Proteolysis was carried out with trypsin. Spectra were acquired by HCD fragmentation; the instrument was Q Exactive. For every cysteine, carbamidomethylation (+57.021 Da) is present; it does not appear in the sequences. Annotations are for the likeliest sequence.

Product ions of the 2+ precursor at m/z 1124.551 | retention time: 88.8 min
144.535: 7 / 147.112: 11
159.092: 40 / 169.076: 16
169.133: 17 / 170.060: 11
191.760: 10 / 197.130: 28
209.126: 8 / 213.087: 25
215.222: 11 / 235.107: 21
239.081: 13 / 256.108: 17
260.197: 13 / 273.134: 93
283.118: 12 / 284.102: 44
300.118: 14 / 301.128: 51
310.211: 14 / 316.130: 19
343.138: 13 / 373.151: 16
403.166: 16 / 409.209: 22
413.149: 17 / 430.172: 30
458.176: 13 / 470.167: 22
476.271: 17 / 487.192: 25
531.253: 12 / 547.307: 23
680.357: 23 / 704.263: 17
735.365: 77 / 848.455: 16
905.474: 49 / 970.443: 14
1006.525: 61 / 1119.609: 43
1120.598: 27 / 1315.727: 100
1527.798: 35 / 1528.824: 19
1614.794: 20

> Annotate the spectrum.
  147.112 y1
  260.197 y2
  476.271 y4
  547.307 y5
  735.365 y7
  848.455 y8
  905.474 y9
  1006.525 y10
  1119.609 y11
  1315.727 y13
  1527.798 y15
  301.128 b2
  430.172 b3
  487.192 b4
  283.118 b2-H2O
  284.102 b2-NH3
  413.149 b3-NH3
  470.167 b4-NH3
  704.263 b6-NH3
  273.134 a2
  169.133 PV-CO internal
  197.130 PV internal
  213.087 PD internal
  235.107 FS internal
  300.118 SPD internal
  310.211 PVL internal
  316.130 WE internal
  373.151 WEG internal
  409.209 PDPV internal
  159.092 W immonium

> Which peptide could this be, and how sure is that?
1. NWEGFSPDPVLTGIGMAESIK: secure, 99%

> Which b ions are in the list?
b2, b3 and b4.

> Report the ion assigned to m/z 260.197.
mz=260.197; ion=y2; description=the last 2 residues (IK), charge 1+